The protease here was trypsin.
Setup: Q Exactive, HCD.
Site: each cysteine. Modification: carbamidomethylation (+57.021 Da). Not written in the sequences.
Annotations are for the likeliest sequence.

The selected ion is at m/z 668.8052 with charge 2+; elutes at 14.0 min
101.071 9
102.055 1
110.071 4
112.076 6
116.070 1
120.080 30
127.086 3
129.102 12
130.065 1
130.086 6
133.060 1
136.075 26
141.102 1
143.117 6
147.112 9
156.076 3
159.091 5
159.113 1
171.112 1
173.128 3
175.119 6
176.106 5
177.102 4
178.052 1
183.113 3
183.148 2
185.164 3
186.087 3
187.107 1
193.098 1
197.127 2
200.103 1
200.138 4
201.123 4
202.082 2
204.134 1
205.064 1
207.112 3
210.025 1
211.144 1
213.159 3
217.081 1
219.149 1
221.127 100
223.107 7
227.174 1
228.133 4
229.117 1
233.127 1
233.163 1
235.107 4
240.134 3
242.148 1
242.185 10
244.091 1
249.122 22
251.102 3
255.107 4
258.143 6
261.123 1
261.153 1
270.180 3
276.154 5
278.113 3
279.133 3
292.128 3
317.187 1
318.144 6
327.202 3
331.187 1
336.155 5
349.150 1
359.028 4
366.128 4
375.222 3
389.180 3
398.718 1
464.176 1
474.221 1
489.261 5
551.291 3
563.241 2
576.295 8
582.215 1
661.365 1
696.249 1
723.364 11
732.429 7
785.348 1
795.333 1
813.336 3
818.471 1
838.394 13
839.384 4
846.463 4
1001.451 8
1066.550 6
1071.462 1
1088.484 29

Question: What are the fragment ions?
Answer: [(102.06, "Imm-E"), (120.08, "Imm-F"), (129.10, "y1-H2O"), (130.09, "y1-NH3"), (136.08, "Imm-Y"), (147.11, "y1"), (201.12, "internal VE-CO"), (202.08, "internal SN"), (207.11, "internal FS-CO"), (221.13, "a2"), (223.11, "internal SY-CO"), (229.12, "internal VE"), (235.11, "internal FS"), (249.12, "b2"), (251.10, "internal SY"), (258.14, "y2-H2O"), (276.15, "y2"), (318.14, "b3-H2O"), (336.16, "b3"), (349.15, "internal FSN"), (366.13, "internal SYD"), (375.22, "y3"), (464.18, "internal DFSN"), (489.26, "y4"), (576.30, "y5"), (723.36, "y6"), (838.39, "y7"), (1001.45, "y8"), (1071.46, "y9-NH3"), (1088.48, "y9")]

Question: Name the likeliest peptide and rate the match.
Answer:
1. TFSYDFSNVEK - 0.99

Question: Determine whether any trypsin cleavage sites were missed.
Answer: Count: 0.

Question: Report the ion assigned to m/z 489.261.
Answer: Identity of m/z 489.261: y4 - the last 4 residues (NVEK), charge 1+.

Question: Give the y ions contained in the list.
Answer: y1, y2, y3, y4, y5, y6, y7, y8 and y9.

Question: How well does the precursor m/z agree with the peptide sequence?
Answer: Computed m/z 668.8064, giving -1.8 ppm error.